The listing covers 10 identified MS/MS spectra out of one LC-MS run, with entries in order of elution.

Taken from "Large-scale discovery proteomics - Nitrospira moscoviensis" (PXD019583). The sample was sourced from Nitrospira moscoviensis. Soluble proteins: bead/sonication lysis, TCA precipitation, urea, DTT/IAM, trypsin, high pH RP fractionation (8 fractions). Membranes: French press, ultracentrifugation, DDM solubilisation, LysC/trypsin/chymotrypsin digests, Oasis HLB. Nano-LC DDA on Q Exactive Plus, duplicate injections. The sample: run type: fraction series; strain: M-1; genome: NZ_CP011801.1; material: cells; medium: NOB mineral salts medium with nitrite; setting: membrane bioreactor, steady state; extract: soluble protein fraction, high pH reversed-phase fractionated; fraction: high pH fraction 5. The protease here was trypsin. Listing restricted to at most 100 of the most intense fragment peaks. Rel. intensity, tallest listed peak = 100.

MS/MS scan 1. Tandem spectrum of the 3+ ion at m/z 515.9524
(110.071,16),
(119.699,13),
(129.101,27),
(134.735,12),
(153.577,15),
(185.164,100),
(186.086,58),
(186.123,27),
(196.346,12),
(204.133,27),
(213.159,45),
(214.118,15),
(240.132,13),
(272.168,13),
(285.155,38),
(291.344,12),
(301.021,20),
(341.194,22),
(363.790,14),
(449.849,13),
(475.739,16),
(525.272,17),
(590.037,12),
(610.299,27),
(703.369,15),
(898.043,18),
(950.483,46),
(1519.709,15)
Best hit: VLANVVSSQHAVHGK
Certainty: probable
Explained peaks:
110.071 Imm-H
129.101 y1-18
185.164 a2
186.086 internal-AN
186.123 y2-18
204.133 y2
213.159 b2
214.118 internal-NV
285.155 internal-ANV
341.194 y3
475.739 y9(2+)
525.272 y10(2+)
950.483 y9

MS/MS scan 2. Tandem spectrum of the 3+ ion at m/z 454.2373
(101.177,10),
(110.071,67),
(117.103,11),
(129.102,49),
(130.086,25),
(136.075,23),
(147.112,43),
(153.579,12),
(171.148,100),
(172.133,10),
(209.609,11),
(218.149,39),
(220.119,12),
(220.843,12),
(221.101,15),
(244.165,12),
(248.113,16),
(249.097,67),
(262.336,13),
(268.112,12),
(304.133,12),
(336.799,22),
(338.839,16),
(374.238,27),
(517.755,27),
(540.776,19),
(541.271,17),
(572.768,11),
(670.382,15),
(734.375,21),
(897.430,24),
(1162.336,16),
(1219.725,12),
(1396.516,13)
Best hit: VVQHYNVM(+15.99)GVAK
Certainty: probable
Explained peaks:
110.071 Imm-H
129.102 y1-18
130.086 y1-17
136.075 Imm-Y
147.112 y1
171.148 a2
218.149 y2
304.133 internal-VM(+15.99)G
374.238 y4
517.755 y9(2+)
670.382 y7-64

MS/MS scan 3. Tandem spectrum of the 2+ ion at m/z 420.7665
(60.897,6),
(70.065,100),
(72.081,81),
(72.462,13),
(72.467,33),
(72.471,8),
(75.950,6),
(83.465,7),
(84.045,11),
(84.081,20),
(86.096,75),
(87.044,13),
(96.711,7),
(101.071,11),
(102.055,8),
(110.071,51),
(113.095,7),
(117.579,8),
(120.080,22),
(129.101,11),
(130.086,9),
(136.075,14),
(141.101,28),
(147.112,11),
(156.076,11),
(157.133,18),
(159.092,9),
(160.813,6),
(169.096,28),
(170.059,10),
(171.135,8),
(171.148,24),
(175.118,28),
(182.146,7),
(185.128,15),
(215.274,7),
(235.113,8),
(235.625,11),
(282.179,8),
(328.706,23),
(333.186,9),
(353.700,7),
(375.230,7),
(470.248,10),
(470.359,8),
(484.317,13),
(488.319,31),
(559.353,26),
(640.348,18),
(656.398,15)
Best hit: LAPALVTR
Certainty: secure
Explained peaks:
70.065 Imm-P
72.081 Imm-V
86.096 Imm-L/I
141.101 internal-AP-28
157.133 a2
169.096 internal-AP
175.118 y1
185.128 b2
282.179 b3
328.706 y6(2+)
375.230 y3
488.319 y4
559.353 y5
656.398 y6

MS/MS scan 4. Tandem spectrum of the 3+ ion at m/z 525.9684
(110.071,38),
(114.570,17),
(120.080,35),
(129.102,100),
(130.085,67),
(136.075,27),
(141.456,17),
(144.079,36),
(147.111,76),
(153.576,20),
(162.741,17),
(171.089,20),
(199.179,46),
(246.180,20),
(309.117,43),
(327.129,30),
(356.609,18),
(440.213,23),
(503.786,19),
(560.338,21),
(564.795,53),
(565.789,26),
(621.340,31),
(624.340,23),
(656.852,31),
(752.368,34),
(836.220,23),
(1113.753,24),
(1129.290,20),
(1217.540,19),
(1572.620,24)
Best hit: QSQLLHARPDIAVK
Certainty: probable
Explained peaks:
110.071 Imm-H
129.102 y1-18
130.085 y1-17
147.111 y1
246.180 y2
327.129 b3-17
440.213 b4-17
503.786 y9(2+)
560.338 y10(2+)
564.795 b10-18(2+)
621.340 b11-18(2+)
656.852 b12-18(2+)

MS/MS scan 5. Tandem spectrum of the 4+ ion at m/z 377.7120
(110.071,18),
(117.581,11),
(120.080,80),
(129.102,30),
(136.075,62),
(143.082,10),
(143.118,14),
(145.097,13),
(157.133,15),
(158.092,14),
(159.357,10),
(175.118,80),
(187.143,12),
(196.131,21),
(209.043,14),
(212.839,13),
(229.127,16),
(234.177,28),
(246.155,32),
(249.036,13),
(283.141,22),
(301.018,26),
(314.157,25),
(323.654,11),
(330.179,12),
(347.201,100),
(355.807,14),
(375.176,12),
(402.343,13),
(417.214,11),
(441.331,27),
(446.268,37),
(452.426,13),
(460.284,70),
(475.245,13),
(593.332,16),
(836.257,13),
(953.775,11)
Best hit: QKHGADAIAGVITAR
Certainty: probable
Explained peaks:
110.071 Imm-H
120.080 b2-18(2+)
158.092 y1-17
175.118 y1
229.127 y2-17
246.155 y2
330.179 y3-17
347.201 y3
460.284 y4
475.245 b10(2+)

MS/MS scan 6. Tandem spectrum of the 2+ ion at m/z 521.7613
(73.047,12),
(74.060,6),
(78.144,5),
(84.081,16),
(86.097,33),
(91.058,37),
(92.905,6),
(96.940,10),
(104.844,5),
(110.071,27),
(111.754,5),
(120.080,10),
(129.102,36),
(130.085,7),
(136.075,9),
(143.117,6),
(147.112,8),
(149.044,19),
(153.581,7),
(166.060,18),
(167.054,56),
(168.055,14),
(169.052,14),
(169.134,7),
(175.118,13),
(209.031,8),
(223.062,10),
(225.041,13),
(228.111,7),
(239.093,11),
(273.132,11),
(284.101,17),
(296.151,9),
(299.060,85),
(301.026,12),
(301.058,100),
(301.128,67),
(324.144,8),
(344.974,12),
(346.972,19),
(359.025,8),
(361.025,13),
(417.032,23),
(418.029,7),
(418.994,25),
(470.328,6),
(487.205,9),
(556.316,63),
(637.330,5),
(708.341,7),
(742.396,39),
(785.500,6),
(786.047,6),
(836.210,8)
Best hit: YHWPGNIR
Certainty: probable
Explained peaks:
86.097 Imm-L/I
110.071 Imm-H
136.075 Imm-Y
175.118 y1
273.132 a2
301.128 b2
487.205 b3
556.316 y5
742.396 y6

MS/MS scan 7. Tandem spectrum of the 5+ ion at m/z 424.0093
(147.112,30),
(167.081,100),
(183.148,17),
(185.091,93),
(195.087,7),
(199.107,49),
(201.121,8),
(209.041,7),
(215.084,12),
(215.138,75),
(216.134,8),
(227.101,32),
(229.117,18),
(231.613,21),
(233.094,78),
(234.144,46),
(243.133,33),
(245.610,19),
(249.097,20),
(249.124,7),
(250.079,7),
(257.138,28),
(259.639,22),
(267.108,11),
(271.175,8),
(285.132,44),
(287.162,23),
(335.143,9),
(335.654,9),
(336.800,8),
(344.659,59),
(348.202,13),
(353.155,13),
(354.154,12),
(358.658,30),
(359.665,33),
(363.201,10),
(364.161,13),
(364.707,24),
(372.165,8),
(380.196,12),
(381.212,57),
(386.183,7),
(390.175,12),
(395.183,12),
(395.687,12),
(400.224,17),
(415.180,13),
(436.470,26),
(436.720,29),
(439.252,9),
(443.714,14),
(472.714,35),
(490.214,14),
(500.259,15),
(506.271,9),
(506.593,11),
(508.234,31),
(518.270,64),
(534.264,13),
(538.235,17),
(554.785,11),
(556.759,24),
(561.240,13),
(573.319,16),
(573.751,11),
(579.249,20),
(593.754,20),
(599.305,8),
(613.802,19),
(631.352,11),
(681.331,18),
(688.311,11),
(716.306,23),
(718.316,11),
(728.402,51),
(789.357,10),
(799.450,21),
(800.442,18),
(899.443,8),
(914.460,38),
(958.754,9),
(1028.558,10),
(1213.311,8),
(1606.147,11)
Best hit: IEMPEHGGTHIDAPIHFSK
Certainty: secure
Explained peaks:
147.112 y1
215.138 a2
216.134 y2-18
234.144 y2
243.133 b2
259.639 y4(2+)
348.202 internal-PIH
353.155 internal-HGGT
354.154 internal-HFS-18
363.201 y3-18
364.161 internal-PEH
364.707 y6(2+)
372.165 internal-HFS
381.212 y3
400.224 y7(2+)
500.259 y4-18
518.270 y4
579.249 internal-PEHGGT
631.352 y5
728.402 y6
799.450 y7
914.460 y8

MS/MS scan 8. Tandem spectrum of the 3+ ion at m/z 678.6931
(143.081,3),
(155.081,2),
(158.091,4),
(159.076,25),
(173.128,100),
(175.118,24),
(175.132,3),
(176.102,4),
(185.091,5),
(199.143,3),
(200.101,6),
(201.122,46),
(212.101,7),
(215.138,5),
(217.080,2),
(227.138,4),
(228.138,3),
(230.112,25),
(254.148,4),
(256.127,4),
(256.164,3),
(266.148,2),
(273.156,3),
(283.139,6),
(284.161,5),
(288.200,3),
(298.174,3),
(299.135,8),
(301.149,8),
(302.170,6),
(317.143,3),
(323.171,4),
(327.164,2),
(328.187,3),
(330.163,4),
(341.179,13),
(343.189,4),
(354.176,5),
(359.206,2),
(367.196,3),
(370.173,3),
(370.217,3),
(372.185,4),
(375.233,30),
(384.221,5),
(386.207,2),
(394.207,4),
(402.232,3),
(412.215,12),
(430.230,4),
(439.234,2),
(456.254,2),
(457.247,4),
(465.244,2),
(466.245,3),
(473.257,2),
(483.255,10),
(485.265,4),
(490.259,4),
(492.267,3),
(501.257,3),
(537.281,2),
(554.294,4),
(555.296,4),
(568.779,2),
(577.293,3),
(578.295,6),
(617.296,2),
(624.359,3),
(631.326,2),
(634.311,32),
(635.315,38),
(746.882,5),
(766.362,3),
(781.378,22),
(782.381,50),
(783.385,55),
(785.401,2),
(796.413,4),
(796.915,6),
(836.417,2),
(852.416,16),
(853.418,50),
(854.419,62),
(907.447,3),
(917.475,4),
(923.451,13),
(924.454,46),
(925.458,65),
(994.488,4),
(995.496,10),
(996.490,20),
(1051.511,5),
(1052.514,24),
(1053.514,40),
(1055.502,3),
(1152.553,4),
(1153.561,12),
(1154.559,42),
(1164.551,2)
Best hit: SIEIVGITDRNPDAAGLHR
Certainty: probable
Explained peaks:
158.091 y1-17
173.128 a2
175.118 y1
201.122 b2
302.170 a3
330.163 b3
624.359 y6
746.882 y14(2+)
796.413 y15(2+)
796.915 y15(2+)+i
917.475 y17(2+)

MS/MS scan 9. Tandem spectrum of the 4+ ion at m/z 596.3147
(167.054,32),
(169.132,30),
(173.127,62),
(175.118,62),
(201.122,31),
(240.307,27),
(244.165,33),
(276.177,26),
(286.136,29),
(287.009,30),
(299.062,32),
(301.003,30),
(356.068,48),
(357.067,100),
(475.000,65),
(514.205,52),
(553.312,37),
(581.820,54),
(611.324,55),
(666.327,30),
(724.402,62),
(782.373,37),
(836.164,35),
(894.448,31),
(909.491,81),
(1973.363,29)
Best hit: VGEVVEHTAAVGAGPVNALDHALR
Certainty: probable
Explained peaks:
175.118 y1
286.136 b3
553.312 y10(2+)
581.820 y11(2+)
611.324 y5
724.402 y6
909.491 y8

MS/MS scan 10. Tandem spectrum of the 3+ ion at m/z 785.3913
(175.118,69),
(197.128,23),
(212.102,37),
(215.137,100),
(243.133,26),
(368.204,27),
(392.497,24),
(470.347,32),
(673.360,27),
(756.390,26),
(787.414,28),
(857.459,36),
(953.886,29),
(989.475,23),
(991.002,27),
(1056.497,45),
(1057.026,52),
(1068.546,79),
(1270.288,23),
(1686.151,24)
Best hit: EIMAYRPQPAEPNAPNWTIR
Certainty: probable
Explained peaks:
175.118 y1
212.102 internal-PN
215.137 a2
243.133 b2
857.459 y7
989.475 b8
991.002 y17(2+)
1068.546 y9